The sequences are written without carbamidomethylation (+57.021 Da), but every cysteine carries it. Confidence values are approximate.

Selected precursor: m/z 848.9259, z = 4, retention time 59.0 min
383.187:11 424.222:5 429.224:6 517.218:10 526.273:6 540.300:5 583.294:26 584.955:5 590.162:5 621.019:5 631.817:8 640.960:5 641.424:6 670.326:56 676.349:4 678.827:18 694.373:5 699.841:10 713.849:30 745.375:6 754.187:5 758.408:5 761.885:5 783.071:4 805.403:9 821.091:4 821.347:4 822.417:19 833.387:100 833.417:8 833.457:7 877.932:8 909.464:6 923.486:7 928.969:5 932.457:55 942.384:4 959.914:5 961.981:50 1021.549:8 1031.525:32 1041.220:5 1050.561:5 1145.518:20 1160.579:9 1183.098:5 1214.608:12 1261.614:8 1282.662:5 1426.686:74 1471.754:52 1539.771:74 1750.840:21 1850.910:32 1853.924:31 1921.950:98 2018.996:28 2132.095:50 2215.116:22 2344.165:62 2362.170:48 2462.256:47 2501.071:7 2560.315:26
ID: TM[Oxidation]TFHGHGFLPLALPDVAPITEVVYSGFGFR, probable
Modifications: oxidation on M2
Formula: C160H234N38O42S
Theoretical neutral mass: 3391.7064 Da
Error: -9.4 ppm
Cleavages seen: 14 of 30
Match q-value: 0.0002
What each peak is:
m/z 526.273: y4
m/z 583.294: y5
m/z 670.326: y6
m/z 833.387: y7
m/z 932.457: y8
m/z 1031.525: y9
m/z 1160.579: y10
m/z 1261.614: y11
m/z 1471.754: y13
m/z 1853.924: y17
m/z 1145.518: b10
m/z 1426.686: b13
m/z 713.849: b13++
m/z 1539.771: b14
m/z 1850.910: b17
m/z 1921.950: b18
m/z 2018.996: b19
m/z 2132.095: b20
m/z 2362.170: b22
m/z 821.091: b23+++
m/z 2560.315: b24
m/z 2215.116: b21-H2O
m/z 2344.165: b22-H2O
m/z 540.300: PITEV internal

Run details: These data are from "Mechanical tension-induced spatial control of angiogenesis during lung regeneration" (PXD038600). The biological material was derived from Mus musculus. Experimental condition: strain: C57BL/6; material: lung; extract: extracellular matrix. The enzyme used for digestion was trypsin. Measurements were performed with Q Exactive HF as the instrument.